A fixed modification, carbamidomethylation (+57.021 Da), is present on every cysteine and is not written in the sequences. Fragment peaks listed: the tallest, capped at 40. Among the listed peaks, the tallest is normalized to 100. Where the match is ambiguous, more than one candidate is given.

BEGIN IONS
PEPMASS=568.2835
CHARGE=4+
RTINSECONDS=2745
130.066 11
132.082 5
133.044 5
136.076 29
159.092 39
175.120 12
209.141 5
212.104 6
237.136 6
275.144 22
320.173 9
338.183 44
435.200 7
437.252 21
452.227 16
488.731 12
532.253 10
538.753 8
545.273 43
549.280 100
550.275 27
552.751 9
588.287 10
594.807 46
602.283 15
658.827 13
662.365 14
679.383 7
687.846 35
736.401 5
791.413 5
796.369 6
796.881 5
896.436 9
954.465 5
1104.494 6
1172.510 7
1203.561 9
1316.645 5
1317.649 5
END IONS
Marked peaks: nothing assigned
Best match: no peptide assigned
Precursor neutral mass: 2269.105 Da

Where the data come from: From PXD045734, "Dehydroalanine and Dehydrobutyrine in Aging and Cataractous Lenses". Sample from Homo sapiens. Sample conditions: material: lens fiber cells; extract: urea-insoluble fraction. The proteins underwent trypsin digestion. Run on Q Exactive, fragmented with HCD.